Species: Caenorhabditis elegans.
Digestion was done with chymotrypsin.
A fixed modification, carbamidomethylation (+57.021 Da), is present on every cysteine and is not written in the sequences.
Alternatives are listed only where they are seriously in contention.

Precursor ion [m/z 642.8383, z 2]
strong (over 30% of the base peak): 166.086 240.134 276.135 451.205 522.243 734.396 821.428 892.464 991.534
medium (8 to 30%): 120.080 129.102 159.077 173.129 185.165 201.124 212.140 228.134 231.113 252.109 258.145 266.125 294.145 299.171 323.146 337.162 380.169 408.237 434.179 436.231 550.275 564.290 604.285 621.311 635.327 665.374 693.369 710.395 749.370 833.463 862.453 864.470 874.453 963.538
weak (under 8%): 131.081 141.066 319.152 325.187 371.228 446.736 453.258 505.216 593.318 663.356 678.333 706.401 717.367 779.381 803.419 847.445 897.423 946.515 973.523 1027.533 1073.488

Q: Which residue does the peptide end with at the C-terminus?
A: Phenylalanine [F].

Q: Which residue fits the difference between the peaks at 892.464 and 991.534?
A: Subtraction gives 99.070, which matches the residue mass of valine (V) (99.068).

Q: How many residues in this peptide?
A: It has 12 residues.

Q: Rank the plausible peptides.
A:
#1 GTVIANHQAVQF 0.99

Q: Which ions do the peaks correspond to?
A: imm(F) at 120.080, a2 at 131.081, b2-H2O at 141.066, b2 at 159.077, y1 at 166.086, b3-H2O at 240.134, b3 at 258.145, y2-H2O at 276.135, y2 at 294.145, int(IAN) at 299.171, int(ANH) at 323.146, int(HQA) at 337.162, b4 at 371.228, int(NHQ) at 380.169, int(IANH) at 436.231, b9^2 at 446.736, int(ANHQ) at 451.205, a7 at 665.374, b7 at 693.369, b8-H2O at 803.419, b8 at 821.428, a9 at 864.470, b9-H2O at 874.453, b9 at 892.464, y8-NH3 at 897.423, a10 at 963.538, b10-H2O at 973.523, b10 at 991.534, y9 at 1027.533

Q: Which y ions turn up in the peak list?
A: y1, y2 and y9.

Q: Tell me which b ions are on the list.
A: b2, b3, b4, b7, b8, b9 and b10.

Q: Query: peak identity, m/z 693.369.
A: m/z 693.369 is b7: the first 7 residues (GTVIANH), charge 1+.

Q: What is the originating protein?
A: Probable medium-chain specific acyl-CoA dehydrogenase 10, mitochondrial (acdh-10, Q22347), residues 300 to 311.